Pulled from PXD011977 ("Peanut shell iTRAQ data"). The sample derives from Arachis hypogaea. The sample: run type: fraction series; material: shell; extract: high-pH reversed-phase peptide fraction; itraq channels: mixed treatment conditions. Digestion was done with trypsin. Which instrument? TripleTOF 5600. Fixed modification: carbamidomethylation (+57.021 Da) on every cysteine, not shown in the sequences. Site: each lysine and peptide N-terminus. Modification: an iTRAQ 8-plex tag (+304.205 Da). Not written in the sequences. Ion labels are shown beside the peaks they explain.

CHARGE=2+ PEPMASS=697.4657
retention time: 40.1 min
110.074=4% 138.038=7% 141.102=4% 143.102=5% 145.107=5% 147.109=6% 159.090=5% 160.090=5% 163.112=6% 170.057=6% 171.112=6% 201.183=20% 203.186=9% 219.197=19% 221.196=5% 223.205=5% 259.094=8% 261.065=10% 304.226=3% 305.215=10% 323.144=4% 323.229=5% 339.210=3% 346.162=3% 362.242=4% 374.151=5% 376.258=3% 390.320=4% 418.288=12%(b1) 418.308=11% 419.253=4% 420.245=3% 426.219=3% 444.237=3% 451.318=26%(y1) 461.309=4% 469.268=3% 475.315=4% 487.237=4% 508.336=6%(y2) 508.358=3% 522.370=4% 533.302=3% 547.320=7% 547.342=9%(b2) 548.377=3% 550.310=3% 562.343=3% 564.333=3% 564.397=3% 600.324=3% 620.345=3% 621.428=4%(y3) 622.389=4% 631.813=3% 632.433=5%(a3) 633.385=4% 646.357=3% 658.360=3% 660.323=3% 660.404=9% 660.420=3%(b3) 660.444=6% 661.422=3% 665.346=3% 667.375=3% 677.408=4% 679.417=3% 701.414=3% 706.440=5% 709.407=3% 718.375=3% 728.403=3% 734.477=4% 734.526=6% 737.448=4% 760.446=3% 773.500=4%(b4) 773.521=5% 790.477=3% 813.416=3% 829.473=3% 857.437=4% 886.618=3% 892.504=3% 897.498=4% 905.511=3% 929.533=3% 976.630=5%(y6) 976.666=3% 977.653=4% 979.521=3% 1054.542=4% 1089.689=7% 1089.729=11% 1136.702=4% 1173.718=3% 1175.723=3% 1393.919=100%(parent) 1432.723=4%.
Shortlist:
- IEILLGK (prob. 25%)
- LEILIGK (prob. 25%)
- LEILLGK (prob. 25%)
- LIELLGK (prob. 10%)
Neutral mass: 1392.917 Da